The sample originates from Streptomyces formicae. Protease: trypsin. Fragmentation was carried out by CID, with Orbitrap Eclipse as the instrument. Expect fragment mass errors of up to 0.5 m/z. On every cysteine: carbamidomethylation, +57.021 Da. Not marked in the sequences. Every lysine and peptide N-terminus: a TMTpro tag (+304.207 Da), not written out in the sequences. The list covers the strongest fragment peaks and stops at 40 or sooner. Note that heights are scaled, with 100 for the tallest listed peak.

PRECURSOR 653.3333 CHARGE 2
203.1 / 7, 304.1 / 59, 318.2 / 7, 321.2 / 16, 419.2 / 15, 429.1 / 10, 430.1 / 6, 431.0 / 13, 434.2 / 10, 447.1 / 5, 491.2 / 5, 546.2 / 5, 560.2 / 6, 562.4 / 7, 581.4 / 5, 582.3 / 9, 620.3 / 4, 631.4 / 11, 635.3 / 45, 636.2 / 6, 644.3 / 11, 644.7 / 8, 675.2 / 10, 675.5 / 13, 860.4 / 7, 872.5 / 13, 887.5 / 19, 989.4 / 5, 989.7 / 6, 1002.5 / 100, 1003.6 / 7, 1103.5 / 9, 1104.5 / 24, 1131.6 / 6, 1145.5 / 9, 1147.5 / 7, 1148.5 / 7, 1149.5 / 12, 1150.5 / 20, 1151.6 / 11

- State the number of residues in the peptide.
  The peptide has 9 residues.

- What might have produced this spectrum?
  EAGLPDDER
Assignment confidence: 99%

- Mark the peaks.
  304.1 = y2 +ER, 419.2 = y3 +D, 631.4 = y5 +PD, 872.5 = y8 +AGL, 434.2 = b1 +E, 562.4 = b3 +AG, 675.5 = b4 +L, 887.5 = b6 +PD, 1002.5 = b7 +D, 1131.6 = b8 +E, 1103.5 = a8, 644.3 = prec-H2O++, 1003.6 = b7 iso1

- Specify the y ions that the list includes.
  y2, y3, y5 and y8.

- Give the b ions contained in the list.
  b1, b3, b4, b6, b7 and b8.

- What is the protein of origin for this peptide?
  Hemoglobin-like protein HbO (KY5_4286, A0A291QCU8), residues 104 to 112.

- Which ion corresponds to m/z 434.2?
  The identity of the m/z 434.2 peak is b1: the first residue (E), charge 1+.